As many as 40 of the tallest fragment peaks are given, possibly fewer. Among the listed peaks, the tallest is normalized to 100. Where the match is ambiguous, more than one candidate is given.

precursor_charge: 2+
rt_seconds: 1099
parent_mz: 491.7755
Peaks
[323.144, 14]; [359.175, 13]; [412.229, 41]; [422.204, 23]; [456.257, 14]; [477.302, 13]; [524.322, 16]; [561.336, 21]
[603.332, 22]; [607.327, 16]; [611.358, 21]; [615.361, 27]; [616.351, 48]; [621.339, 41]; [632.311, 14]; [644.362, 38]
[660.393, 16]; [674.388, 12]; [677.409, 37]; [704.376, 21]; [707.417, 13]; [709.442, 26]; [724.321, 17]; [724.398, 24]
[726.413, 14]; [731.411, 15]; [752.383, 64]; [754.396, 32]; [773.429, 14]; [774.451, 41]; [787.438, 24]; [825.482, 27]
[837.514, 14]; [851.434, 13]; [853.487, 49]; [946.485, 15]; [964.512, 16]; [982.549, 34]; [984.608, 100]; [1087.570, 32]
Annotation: 752.383 b7, 621.339 b6, 774.451 y7, 982.549 prec, 422.204 b4, 603.332 b6-H2O, 561.336 y5, 660.393 y6, 456.257 y8++, 323.144 b3, 851.434 b8
Top hit: AHNVKAMVL 99%
Calculated mass: 981.5430 Da | Bond coverage: 7 of 8 | Source protein: NEDD8 ultimate buster 1 (NUB1, Q9Y5A7) | Protein's organism: Homo sapiens | Measured neutral mass: 981.536 Da | Residues whose order the peaks leave open: K5-A6

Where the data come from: Taxonomy: Homo sapiens. The peptides were analyzed without enzymatic digestion. The measurements were made on Bruker Daltonics timsTOF series.